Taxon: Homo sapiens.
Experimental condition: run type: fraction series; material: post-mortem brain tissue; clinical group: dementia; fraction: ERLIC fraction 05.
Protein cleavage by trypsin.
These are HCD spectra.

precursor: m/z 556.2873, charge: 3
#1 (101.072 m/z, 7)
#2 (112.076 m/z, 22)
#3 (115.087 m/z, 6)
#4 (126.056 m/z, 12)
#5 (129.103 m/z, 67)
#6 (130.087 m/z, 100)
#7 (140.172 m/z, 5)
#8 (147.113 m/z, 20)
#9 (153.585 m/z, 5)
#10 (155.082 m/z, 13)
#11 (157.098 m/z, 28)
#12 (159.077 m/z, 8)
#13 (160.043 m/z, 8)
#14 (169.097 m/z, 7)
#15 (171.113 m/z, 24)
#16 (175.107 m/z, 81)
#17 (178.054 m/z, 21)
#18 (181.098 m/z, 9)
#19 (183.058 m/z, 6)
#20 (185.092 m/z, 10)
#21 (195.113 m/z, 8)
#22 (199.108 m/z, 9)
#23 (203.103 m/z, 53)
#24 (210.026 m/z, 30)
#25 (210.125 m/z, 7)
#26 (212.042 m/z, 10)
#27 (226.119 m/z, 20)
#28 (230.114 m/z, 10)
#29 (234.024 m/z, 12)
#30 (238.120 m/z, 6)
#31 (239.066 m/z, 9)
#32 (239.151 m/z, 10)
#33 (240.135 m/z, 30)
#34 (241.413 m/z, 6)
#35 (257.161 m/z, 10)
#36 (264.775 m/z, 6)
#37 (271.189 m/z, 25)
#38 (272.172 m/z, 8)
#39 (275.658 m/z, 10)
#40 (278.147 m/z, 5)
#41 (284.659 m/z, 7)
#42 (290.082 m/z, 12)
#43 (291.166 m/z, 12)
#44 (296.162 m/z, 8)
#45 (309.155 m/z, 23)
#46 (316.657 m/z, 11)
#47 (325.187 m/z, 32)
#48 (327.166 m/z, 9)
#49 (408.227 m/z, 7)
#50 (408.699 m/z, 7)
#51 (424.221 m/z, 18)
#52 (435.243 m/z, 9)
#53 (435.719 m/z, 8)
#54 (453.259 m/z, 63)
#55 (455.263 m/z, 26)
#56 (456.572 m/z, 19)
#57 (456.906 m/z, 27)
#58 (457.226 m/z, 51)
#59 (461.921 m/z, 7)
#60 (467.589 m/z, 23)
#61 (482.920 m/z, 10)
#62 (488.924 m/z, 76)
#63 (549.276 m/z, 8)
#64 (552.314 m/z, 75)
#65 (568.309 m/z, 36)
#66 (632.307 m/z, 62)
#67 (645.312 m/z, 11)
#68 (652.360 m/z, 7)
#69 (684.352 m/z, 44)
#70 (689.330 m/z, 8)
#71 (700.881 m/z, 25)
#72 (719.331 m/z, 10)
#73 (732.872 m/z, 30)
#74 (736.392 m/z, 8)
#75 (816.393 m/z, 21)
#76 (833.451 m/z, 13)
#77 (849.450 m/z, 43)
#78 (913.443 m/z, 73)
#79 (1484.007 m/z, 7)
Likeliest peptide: TTPPTQKPPSPPM(ox)SGK [very strong]
PTMs: oxidation on M13
Elemental formula: C72H119N19O24S
Theoretical neutral mass: 1665.8396 Da
Precursor error: +0.3 ppm
Intensity explained: 64%
Backbone bonds with an ion: 8 of 15
Protein match: Abl interactor 2 (ABI2, Q9NYB9)
Species: Homo sapiens
Measured neutral mass: 1665.840 Da
Matched peaks:
mz,ion
101.072,Imm-Q
129.103,y1-H2O
130.087,y1-NH3
147.113,y1
175.107,a2
185.092,b2-H2O
203.103,b2
278.147,int(TPP-H2O)
284.659,y6-CH4SO²⁺
291.166,y3
296.162,int(TPP)
309.155,int(PTQ-H2O)
316.657,y6²⁺
327.166,int(PTQ)
408.699,y8²⁺
424.221,int(PPTQ)
455.263,int(PTQK)
456.572,y13³⁺
456.906,y13³⁺ 13C
457.226,y9²⁺
488.924,y14³⁺
552.314,int(PPTQK)
568.309,y6-CH4SO
632.307,y6
684.352,y13²⁺
700.881,y14-CH4SO²⁺
719.331,y7
732.872,y14²⁺
736.392,b7-H2O
816.393,y8
833.451,b8-H2O
849.450,y9-CH4SO
913.443,y9